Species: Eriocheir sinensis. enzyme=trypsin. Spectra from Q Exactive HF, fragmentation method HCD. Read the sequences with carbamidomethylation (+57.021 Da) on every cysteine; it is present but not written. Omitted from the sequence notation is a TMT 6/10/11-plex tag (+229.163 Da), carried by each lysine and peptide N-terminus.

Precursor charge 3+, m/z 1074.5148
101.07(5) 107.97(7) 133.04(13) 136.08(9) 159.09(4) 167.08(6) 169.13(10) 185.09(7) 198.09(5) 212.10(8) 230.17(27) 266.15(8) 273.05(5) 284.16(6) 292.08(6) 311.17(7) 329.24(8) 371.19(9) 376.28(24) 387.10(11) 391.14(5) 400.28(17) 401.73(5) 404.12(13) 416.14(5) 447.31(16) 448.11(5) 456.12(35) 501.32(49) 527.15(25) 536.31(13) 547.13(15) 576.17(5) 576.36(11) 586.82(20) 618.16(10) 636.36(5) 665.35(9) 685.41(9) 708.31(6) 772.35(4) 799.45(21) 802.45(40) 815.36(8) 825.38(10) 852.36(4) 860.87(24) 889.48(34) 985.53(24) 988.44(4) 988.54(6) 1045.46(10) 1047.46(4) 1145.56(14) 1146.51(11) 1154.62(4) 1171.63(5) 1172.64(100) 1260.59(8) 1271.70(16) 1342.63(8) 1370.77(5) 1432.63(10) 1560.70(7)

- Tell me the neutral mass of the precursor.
  In daltons, 3220.523, from (m/z − 1.00728) × 3.

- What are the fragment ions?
  376.28 is y1 +K; 447.31 is y2 +A; 576.36 is y3 +E; 802.45 is y5 +PE; 401.73 is y5++; 889.48 is y6 +S; 988.54 is y7 +V; 1172.64 is y9 +PS; 586.82 is y9++; 1271.70 is y10 +V; 636.36 is y10++; 1370.77 is y11 +V; 329.24 is b1 +V; 400.28 is b2 +A; 501.32 is b3 +T; 685.41 is b5 +PS; 799.45 is b6 +N; 985.53 is b7 +W; 1145.56 is b8 +C; 1260.59 is b9 +N(deam); 1432.63 is b11 +GD; 1560.70 is b12 +Q; 1154.62 is y9-H2O; 167.08 is internal PS-H2O; 185.09 is internal PS; 266.15 is internal VPS-H2O; 284.16 is internal VPS; 292.08 is internal CM; 371.19 is internal PSVS; 391.14 is internal CMV; 404.12 is internal DQC; 416.14 is internal N(deam)GDQ; 448.11 is internal CN(deam)GD; 101.07 is Imm-Q; 133.04 is Imm-C(cam); 159.09 is Imm-W; 230.17 is intact tag

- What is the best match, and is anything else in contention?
    VATPSNWCN(deam)GDQCMVVPSVSPEEAK | 99%

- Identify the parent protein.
  1-Cys peroxiredoxin (PRX6, C5H3W2), residues 170 to 194.

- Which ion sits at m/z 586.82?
  The peak at m/z 586.82 is the ion y9++, which here means the last 9 residues (PSVSPEEAK), charge 2+.

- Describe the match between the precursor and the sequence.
  With a calculated m/z of 1074.5154, the error comes to -0.6 ppm.